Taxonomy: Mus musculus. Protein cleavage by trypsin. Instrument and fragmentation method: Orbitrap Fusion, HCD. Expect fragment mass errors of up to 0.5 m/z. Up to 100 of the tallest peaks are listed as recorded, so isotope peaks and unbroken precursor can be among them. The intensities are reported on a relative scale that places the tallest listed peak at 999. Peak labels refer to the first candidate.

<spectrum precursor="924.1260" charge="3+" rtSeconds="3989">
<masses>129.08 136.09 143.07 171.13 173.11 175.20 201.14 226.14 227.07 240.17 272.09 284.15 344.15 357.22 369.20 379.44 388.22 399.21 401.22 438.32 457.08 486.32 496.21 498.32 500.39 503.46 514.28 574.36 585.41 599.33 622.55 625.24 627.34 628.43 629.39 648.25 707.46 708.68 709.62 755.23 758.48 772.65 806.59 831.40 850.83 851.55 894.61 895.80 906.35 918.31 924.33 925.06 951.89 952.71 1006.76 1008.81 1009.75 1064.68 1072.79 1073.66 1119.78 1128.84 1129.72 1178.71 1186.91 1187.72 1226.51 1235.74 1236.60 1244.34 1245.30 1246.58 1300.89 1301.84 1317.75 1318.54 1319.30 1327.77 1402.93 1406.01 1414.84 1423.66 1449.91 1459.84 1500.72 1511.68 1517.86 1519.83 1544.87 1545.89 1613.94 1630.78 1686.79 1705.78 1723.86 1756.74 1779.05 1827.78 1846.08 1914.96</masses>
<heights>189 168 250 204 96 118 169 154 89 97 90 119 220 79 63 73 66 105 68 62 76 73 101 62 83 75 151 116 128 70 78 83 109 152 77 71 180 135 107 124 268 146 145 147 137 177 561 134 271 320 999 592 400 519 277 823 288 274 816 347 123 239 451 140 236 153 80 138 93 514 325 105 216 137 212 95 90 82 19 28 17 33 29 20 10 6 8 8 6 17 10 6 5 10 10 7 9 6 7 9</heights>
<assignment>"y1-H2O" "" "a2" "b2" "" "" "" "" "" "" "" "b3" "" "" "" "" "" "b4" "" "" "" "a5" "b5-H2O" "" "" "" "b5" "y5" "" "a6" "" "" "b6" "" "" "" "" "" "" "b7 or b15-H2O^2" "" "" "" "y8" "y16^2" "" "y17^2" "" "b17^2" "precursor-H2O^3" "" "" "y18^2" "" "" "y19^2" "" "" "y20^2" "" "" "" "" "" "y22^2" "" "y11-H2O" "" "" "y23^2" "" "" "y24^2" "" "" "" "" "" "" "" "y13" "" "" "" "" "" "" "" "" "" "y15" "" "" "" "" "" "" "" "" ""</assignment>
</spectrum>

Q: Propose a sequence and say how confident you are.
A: GILDDLQLDSSAQAVRQEAGEGQNQK, high, 99%

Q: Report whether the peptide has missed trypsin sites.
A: The sequence shows 1: after R16.

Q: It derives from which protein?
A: Centrosome-associated protein 350 (Cep350, E9Q309), residues 526 to 551.

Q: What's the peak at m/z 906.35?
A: At m/z 906.35 the ion is b17^2, which denotes the first 17 residues (GILDDLQLDSSAQAVRQ), charge 2+.